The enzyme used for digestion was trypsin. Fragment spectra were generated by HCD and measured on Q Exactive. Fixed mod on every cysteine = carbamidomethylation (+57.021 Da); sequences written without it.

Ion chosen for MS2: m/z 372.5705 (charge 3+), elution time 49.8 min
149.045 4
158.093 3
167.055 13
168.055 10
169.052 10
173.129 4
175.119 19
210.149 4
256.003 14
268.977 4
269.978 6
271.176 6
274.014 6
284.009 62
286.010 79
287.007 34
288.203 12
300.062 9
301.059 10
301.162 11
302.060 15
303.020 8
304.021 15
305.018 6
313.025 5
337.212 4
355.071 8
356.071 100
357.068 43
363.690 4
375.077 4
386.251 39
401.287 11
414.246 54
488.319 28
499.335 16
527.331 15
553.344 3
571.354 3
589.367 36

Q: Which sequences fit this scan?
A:
- RGSLITSLLR - 0.99

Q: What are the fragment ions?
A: 175.119 y1 +R, 288.203 y2 +L, 401.287 y3 +L, 488.319 y4 +S, 589.367 y5 +T, 301.162 b3 +RGS, 414.246 b4 +L, 527.331 b5 +I, 158.093 y1-NH3, 271.176 y2-NH3, 571.354 y5-H2O, 386.251 a4, 499.335 a5

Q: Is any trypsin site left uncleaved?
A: The missed-cleavage count is 1, with no cut after R1.

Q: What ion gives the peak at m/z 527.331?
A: The ion b5 gives the peak at m/z 527.331; it corresponds to the first 5 residues (RGSLI), charge 1+.

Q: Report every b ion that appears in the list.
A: b3, b4 and b5.

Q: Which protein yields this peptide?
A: Quinone oxidoreductase PIG3 (TP53I3, Q53FA7), residues 258 to 267.